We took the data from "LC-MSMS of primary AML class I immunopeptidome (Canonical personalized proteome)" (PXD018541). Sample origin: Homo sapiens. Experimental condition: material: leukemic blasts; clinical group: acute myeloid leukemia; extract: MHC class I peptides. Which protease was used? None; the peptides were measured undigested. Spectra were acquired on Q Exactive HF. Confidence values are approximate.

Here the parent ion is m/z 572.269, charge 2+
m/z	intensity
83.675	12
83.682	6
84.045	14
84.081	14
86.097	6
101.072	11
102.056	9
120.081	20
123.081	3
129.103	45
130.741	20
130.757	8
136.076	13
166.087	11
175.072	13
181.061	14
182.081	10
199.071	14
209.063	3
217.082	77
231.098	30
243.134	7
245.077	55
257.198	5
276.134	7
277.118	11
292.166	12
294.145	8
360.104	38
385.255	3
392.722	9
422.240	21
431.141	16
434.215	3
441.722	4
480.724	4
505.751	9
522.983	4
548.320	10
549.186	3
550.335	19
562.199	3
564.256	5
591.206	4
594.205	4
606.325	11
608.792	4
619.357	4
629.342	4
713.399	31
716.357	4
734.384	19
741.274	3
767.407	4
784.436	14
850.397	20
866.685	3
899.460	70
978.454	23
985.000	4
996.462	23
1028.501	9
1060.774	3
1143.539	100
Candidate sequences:
1. DEDAYKKQF - secure, 99%
Chemical formula: C51H74N12O18 | Explained intensity: 70% | Bonds covered: 8 of 8 | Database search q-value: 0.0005 | Protein: Large ribosomal subunit protein uL18 (RPL5, P46777) | Position in protein: 215-223
Fragment matches: precursor at 1143.539; a(2) at 217.082; y(7) at 899.460; b(2) at 245.077; b(3) at 360.104; y(5) at 713.399; b(8) at 978.454; y(3) at 422.240; imm. F at 120.081; b(7) at 850.397; y(4) at 550.335; b(4) at 431.141; imm. E-H2O at 84.045; y(6) at 784.436; imm. K-NH3 at 84.081; imm. Y at 136.076; int(YK) at 292.166; imm. Q at 101.072; y(1) at 166.087; y(2)-NH3 at 277.118; int(YKKQ) at 548.320; y(8)-H2O++ at 505.751; y(6)++ at 392.722; imm. E at 102.056; y(8) at 1028.501; y(2) at 294.145; y(2)-H2O at 276.134; int(KK) at 257.198; b(8)-H2O++ at 480.724; b(5) at 594.205; y(7)-NH3++ at 441.722; y(6)-NH3 at 767.407; int(KKQ) at 385.255